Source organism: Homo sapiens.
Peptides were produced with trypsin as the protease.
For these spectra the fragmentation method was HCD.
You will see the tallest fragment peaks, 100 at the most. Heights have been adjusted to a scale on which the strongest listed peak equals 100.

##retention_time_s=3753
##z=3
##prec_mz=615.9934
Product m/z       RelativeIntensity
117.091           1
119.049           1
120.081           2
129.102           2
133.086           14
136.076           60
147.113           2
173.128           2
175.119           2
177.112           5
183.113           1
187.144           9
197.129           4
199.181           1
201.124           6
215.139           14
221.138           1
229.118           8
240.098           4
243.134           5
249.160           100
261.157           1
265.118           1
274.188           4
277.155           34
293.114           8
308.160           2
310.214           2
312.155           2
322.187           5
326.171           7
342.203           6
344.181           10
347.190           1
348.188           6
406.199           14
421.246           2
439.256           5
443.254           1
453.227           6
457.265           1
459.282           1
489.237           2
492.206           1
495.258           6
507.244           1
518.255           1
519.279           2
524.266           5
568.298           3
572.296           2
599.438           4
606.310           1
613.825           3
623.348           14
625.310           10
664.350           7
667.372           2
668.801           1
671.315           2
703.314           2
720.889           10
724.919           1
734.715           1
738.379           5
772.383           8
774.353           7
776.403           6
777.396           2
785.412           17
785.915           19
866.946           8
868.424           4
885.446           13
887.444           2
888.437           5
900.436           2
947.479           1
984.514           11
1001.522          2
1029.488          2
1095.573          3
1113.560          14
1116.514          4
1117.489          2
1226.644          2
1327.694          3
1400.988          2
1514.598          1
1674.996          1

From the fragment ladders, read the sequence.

Precursor: m/z 615.9934; charge: 3+; neutral mass: 1844.958 Da.

Take water plus a proton (19.018) as the start and read the y series from the C-terminus:
y1 147.113: +128.095 = K
y2 261.157: +114.044 = N
y3 348.188: +87.031 = S
y4 495.258: +147.070 = F
y5 623.348: +128.090 = K
y6 738.379: +115.031 = D
y7 885.446: +147.067 = F
y8 984.514: +99.068 = V
y9 1113.560: +129.046 = E
y10 1226.644: +113.084 = L/I
y11 1327.694: +101.050 = T
Step from the last y ion to MH+: 518.27 = a gap (residues unknown)

The b ions, taken from the N-terminus, build up from a proton (1.007):
b2 277.155: +276.148 = a gap that fits L/I + Y (order open)
b3 406.199: +129.044 = E
b4 519.279: +113.080 = L/I

Combined: <gap 276.148>ELTLEVFDKFSNK. These steps give only the mass of each gap. I and L are not distinguished.

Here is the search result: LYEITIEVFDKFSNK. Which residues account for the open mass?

- LY: calculated 276.147, observed 276.148
Whole peptide: calculated 1844.956 Da, measured 1844.958.

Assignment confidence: 0.99
Fragment matches: immonium F = 120.081, y_1-H2O = 129.102, immonium Y = 136.076, y_1 = 147.113, int. IT-CO = 187.144, int. IT-H2O = 197.129, int. EV-CO = 201.124, int. IT = 215.139, int. EV = 229.118, int. EI = 243.134, a_2 = 249.160, y_2 = 261.157, int. YE-CO = 265.118, b_2 = 277.155, int. YE = 293.114, int. EIT-H2O = 326.171, int. IEV = 342.203, int. EIT = 344.181, y_3 = 348.188, b_3 = 406.199, int. TIEV = 443.254, int. EITI = 457.265, y_4 = 495.258, int. YEIT = 507.244, b_4 = 519.279, y_10++ = 613.825, y_5 = 623.348, y_11++ = 664.350, y_12++ = 720.889, y_6 = 738.379, y_13-H2O++ = 776.403, y_13++ = 785.412, y_13++ M+1 = 785.915, y_14++ = 866.946, y_7-NH3 = 868.424, y_7 = 885.446, y_8 = 984.514, y_9 = 1113.560, y_10 = 1226.644, y_11 = 1327.694